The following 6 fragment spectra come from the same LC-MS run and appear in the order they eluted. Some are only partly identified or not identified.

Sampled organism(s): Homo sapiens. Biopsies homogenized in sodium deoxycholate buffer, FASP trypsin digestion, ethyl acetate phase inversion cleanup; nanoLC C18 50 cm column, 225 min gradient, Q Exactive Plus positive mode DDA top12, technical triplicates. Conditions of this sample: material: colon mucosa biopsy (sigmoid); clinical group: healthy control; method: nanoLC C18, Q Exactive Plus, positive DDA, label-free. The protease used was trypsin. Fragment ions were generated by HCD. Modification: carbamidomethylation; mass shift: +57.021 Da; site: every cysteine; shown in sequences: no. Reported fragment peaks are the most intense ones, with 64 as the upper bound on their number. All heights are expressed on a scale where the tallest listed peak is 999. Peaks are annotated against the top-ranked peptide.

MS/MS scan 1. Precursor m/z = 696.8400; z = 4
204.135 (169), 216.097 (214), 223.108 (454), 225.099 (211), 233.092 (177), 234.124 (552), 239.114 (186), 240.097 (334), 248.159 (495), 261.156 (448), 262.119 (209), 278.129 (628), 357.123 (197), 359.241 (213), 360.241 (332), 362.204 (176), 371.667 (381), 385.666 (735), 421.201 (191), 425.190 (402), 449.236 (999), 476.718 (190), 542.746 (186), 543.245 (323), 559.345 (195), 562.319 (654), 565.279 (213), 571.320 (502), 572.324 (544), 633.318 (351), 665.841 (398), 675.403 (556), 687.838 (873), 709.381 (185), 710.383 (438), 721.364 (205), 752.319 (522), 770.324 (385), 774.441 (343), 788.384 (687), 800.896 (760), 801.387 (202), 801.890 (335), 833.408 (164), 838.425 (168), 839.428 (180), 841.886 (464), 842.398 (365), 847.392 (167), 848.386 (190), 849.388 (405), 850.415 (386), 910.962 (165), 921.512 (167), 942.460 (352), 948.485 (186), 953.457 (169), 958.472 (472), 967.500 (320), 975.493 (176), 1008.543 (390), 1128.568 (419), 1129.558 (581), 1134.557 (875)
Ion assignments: 204.135 -> y2, 261.156 -> y3, 362.204 -> y4, 449.236 -> y5, 562.319 -> y6, 675.403 -> y7, 1128.568 -> y11, 633.318 -> y12++, 800.896 -> y15++, 850.415 -> y16++, 770.324 -> b7, 385.666 -> b7++, 542.746 -> b10++, 233.092 -> b2-H2O, 752.319 -> b7-H2O, 476.718 -> b9-H2O++, 223.108 -> a2, 216.097 -> internal TGG, 543.245 -> b10++ 13C
Likeliest peptide: YSAHSSHVTNVSFTHNDSHLISTGGK at M+1 - probable
PTMs: none
Chemical formula: C119H179N37O41

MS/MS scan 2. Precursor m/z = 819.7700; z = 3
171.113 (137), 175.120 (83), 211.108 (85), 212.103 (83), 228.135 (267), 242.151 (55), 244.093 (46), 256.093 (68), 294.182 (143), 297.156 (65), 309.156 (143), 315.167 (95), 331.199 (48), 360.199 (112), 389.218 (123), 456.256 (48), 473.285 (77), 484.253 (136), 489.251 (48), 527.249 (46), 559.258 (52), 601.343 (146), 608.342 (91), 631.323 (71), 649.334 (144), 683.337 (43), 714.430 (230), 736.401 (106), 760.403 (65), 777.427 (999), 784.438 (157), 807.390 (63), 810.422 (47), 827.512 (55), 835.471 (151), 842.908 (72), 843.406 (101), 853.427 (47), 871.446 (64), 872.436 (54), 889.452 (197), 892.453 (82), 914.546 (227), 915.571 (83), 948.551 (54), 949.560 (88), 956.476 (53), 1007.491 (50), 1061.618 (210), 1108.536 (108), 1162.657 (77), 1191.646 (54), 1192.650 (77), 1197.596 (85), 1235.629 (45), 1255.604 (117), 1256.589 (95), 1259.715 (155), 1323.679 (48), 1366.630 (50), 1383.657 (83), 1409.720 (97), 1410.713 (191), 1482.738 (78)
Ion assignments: 175.120 -> y1, 360.199 -> y3, 473.285 -> y4, 601.343 -> y5, 714.430 -> y6, 827.512 -> y7, 914.546 -> y8, 1061.618 -> y9, 1162.657 -> y10, 1259.715 -> y11, 784.438 -> y14++, 331.199 -> b3, 889.452 -> b8, 1197.596 -> b11, 456.256 -> y4-NH3, 871.446 -> b8-H2O, 309.156 -> internal PPN, 559.258 -> internal PMTTQ
Likeliest peptide: KTTPMTTQPPNPTFSLLQIGQR at M+1 - likely; or KTTPMTTQPPN(+0.98)PTFSLLQIGQR - unlikely
Another precursor seems to contribute: IGTDGTQVAMVQFTDDPRTEFK (3+, m/z 819.40): 171.113 -> b2, 294.182 -> y2, 777.427 -> y6, 892.453 -> y7, 1108.536 -> y9, 1255.604 -> y10, 1383.657 -> y11, 1482.738 -> y12

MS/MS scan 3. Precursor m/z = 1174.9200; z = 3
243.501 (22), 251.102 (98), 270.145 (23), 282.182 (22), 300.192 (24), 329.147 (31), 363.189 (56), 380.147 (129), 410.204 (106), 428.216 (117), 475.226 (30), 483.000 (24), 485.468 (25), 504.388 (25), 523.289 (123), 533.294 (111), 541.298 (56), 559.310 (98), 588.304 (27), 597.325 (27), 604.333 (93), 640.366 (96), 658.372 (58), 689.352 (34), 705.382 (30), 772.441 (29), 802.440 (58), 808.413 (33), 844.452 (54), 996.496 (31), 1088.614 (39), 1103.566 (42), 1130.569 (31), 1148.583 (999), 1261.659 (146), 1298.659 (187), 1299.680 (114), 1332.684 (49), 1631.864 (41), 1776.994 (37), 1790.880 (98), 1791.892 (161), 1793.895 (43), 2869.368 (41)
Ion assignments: 363.189 -> y3, 533.294 -> y5, 604.333 -> y6, 705.382 -> y7, 1148.583 -> y12, 1261.659 -> y13, 1332.684 -> y14, 559.310 -> b6, 658.372 -> b7, 844.452 -> b9, 1130.569 -> y12-H2O, 329.147 -> b4-H2O, 428.216 -> b5-H2O, 541.298 -> b6-H2O, 640.366 -> b7-H2O, 282.182 -> internal ALP, 300.192 -> internal SVL, 597.325 -> internal PTTSPI
Likeliest peptide: SATSVLVGEPTTSPISSGSTETTALPGSTTTAGLSEK - probable
PTMs: none
Chemical formula: C147H248N38O61

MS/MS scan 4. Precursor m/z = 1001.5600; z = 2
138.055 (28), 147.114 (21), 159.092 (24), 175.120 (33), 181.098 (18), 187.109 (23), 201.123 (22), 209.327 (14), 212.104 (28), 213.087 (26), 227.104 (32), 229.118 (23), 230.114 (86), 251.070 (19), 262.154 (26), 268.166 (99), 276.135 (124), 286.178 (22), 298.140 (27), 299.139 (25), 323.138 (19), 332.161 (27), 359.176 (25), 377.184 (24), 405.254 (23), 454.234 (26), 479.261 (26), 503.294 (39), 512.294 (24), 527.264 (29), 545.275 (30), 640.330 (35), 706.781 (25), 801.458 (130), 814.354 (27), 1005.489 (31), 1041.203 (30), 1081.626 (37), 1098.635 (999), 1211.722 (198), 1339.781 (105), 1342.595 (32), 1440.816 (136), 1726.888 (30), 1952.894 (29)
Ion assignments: 175.120 -> y1, 262.154 -> y2, 503.294 -> y4, 801.458 -> y8, 1098.635 -> y11, 1211.722 -> y12, 1339.781 -> y13, 1440.816 -> y14, 187.109 -> b2, 286.178 -> b3, 268.166 -> b3-H2O, 201.123 -> internal SL, 212.104 -> internal QT-H2O, 230.114 -> internal QT, 276.135 -> internal FQ, 359.176 -> internal FQT-H2O, 377.184 -> internal FQT
Likeliest peptide: VSVFQTQLPSLGAGLLQSR at M+1 - likely; or VSVFQ(+0.98)TQLPSLGAGLLQSR - unlikely

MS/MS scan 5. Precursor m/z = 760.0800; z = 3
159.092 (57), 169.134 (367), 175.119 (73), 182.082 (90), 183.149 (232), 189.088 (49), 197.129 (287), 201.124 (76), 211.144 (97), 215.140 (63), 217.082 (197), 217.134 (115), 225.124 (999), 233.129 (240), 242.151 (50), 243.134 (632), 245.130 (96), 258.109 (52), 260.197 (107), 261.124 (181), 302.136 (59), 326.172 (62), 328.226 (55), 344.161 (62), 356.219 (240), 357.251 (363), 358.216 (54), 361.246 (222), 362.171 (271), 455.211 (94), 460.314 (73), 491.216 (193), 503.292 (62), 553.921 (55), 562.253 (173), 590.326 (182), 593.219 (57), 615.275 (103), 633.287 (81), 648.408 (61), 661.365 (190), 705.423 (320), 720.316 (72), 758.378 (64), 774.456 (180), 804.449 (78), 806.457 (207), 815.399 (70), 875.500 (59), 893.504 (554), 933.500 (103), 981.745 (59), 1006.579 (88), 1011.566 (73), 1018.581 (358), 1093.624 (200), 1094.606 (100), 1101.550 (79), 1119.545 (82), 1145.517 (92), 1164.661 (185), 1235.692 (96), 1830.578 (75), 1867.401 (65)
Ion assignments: 260.197 -> y2, 361.246 -> y3, 460.314 -> y4, 705.423 -> y7, 806.457 -> y8, 893.504 -> y9, 1006.579 -> y10, 1093.624 -> y11, 1164.661 -> y12, 1235.692 -> y13, 875.500 -> y9-H2O, 302.136 -> internal TEA, 344.161 -> internal PYT-H2O, 362.171 -> internal PYT, 491.216 -> internal PYTE, 562.253 -> internal PYTEA, 633.287 -> internal PYTEAA
Likeliest peptide: (+43.01)-SLLPVPYTEAASLSTGSTVTIK - probable
PTMs: carbamylation on the N-terminus
Chemical formula: C101H168N24O35

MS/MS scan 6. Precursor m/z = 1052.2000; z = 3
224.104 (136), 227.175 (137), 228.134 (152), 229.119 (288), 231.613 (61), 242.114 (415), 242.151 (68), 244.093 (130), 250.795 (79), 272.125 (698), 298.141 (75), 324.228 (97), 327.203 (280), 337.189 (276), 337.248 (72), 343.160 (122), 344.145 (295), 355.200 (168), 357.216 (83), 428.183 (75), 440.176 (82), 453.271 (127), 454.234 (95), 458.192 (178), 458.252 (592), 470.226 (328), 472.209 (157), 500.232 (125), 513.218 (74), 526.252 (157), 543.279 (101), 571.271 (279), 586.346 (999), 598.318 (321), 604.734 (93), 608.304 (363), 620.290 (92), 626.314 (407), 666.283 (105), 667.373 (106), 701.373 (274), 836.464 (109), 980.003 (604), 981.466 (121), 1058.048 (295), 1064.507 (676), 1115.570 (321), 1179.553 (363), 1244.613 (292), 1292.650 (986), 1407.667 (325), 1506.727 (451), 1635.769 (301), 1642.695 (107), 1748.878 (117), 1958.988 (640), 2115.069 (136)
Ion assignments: 458.252 -> y3, 586.346 -> y4, 701.373 -> y5, 1064.507 -> y8, 1179.553 -> y9, 1292.650 -> y10, 1407.667 -> y11, 1506.727 -> y12, 1635.769 -> y13, 1748.878 -> y14, 1958.988 -> y16, 980.003 -> y16++, 2115.069 -> y18, 1058.048 -> y18++, 1115.570 -> y19++, 272.125 -> b3, 500.232 -> b5, 571.271 -> b6, 543.279 -> a6, 224.104 -> internal PGS-H2O, 227.175 -> internal LL, 229.119 -> internal DL, 242.114 -> internal PGS, 324.228 -> internal PLL, 344.145 -> internal DLD, 355.200 -> internal PGSI, 453.271 -> internal PLLE, 470.226 -> internal EDKP, 667.373 -> internal PLLEVD
Likeliest peptide: GVDLDAPGSIN(+0.98)GVPLLEVDLDSFEDKPWR - likely; or GVDLDAPGSINGVPLLEVDLDSFEDKPWR at M+1 - unlikely